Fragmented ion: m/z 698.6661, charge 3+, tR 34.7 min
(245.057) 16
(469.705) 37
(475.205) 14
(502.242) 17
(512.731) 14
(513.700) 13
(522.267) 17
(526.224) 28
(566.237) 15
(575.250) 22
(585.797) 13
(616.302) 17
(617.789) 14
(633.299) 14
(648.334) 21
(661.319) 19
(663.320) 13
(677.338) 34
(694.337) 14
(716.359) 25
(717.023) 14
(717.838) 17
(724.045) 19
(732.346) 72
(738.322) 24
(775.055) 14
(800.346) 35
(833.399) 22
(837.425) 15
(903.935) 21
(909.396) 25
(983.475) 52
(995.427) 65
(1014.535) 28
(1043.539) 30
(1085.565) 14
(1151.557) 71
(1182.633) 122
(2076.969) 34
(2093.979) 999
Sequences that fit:
  M[Oxidation]RFDFSHGGPLTAEELDR, probability 0.90
Calculated monoisotopic mass: 2092.9636 Da | Error: +6.1 ppm | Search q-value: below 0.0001 | Source protein: Alanine--tRNA ligase (alaS, Q9A5C1) | Protein positions: 593-610 | Taxon: Caulobacter vibrioides | Measured neutral mass: 2092.976 Da
Identified fragments:
mz,ion
661.319,y5
732.346,y6
833.399,y7
1043.539,y9
522.267,y9(2+)
566.237,b4
800.346,b6
526.224,b9(2+)
502.242,b4-64
2093.979,precursor

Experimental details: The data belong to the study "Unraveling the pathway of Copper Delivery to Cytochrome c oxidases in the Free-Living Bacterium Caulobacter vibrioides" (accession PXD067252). Source species: Caulobacter vibrioides NA1000. Sample details: strain: NA1000; material: whole cells. The proteins were cleaved with trypsin. The experiment used timsTOF Pro as its mass spectrometer.